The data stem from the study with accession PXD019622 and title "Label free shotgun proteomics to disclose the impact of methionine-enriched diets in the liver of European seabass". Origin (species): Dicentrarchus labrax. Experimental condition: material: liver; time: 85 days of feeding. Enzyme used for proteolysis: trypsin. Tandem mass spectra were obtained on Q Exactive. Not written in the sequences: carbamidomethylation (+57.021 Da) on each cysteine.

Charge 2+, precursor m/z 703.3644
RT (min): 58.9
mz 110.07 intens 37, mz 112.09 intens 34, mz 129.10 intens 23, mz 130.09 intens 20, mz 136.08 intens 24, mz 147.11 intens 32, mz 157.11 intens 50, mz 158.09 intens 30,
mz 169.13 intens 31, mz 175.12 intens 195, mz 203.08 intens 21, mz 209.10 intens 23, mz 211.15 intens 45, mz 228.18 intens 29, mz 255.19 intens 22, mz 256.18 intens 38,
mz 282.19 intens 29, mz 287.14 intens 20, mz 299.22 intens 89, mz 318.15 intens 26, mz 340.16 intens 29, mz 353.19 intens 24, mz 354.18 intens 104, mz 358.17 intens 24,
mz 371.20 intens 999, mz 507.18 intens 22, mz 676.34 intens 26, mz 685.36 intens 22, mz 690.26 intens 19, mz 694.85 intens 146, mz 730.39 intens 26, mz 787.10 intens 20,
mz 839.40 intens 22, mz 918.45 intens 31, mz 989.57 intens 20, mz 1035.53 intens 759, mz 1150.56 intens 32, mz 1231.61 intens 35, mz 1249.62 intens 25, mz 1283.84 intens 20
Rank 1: RVDPVYMGLAER (confidence 99%)
Mods: none | Error: -2.9 ppm | Share of listed intensity explained: 83% | Bond coverage: 7 of 11 | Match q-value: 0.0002 | Protein's organism: Dicentrarchus labrax | Precursor neutral mass: 1404.714 Da | Stretches of unproven order: P4-V5, M7-G8, L9-E11
Fragment assignments: {"371.20": "b3", "1035.53": "y9", "175.12": "y1", "694.85": "parent-NH3++", "354.18": "b3-NH3", "157.11": "y1-H2O", "256.18": "b2", "1231.61": "b11", "112.09": "imm(R-NH3)", "1150.56": "y10", "918.45": "b8", "158.09": "y1-NH3", "228.18": "a2", "676.34": "y6", "730.39": "b6", "1249.62": "y11", "358.17": "y3-NH3", "353.19": "b3-H2O", "136.08": "imm(Y)", "839.40": "y7", "287.14": "y2-NH3"}